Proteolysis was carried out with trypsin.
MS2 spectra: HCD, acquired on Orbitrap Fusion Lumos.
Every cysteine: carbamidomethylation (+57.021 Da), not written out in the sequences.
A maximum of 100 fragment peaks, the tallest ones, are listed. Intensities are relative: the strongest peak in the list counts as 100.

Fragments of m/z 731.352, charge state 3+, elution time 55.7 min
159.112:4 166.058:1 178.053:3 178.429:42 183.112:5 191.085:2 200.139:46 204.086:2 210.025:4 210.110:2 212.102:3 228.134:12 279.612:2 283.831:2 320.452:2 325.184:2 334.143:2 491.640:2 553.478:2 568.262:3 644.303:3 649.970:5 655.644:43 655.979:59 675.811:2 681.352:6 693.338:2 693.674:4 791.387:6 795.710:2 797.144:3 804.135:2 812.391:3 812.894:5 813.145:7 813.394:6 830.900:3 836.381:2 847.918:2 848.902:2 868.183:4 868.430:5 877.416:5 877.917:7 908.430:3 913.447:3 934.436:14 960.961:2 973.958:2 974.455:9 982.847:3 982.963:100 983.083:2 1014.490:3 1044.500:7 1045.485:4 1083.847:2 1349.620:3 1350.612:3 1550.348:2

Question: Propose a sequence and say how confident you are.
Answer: NLPNGDFRYTTTMGVNTYK - secure

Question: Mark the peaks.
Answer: y6 681.352, y7 812.391, y8 913.447, y9 1014.490, y13^2 791.387, y14^2 848.902, y15^2 877.416, y16^2 934.436, y17^2 982.963, y17^3 655.644, y18^3 693.338, b2 228.134, b3 325.184, y17-H2O^2 973.958, y17-NH3^2 974.455, a2 200.139, internal PN 212.102, internal TTM 334.143, y17^3 M+1 655.979, y18^3 M+1 693.674, y15^2 M+1 877.917